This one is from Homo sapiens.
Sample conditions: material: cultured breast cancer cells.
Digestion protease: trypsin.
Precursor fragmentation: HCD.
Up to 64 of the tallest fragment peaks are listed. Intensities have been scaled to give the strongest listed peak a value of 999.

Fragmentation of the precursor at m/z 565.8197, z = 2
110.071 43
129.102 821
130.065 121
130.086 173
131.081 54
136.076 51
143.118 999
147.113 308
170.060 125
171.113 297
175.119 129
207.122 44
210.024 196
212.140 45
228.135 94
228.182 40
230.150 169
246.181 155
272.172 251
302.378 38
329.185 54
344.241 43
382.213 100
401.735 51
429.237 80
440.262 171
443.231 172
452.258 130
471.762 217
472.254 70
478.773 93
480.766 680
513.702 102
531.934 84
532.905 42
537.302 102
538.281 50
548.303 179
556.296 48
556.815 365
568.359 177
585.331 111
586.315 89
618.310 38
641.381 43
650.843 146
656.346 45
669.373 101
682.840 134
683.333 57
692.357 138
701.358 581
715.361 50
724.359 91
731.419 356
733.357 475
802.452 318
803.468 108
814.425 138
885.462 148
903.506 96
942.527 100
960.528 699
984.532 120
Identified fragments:
immonium H	110.071
y1-H2O	129.102
y1-NH3	130.086
immonium Y	136.076
a2	143.118
y1	147.113
b2	171.113
b3	228.135
y2	246.181
b4	329.185
b5-H2O	382.213
y7^2	401.735
y4	440.262
b9^2	443.231
y8^2	452.258
y9-H2O^2	471.762
y9-NH3^2	472.254
y9^2	480.766
y10^2	537.302
precursor-H2O^2	556.815
y5	568.359
y6	731.419
y7	802.452
b9	885.462
y8	903.506
y9-H2O	942.527
y9	960.528
b10	984.532
Possible peptides: {"GIGTAYKGHVK": 0.99}
Mods: none
Elemental formula: C51H83N15O14
Theoretical neutral mass: 1129.6244 Da
Mass error: +0.4 ppm
Share of listed intensity explained: 62%
Bond coverage: 9 of 10
Source protein: Serine/threonine-protein kinase MRCK beta (CDC42BPB, Q9Y5S2)
Location: 1093-1103
Organism: Homo sapiens
Measured neutral mass: 1129.625 Da
Residues the ladder does not order: G8-H9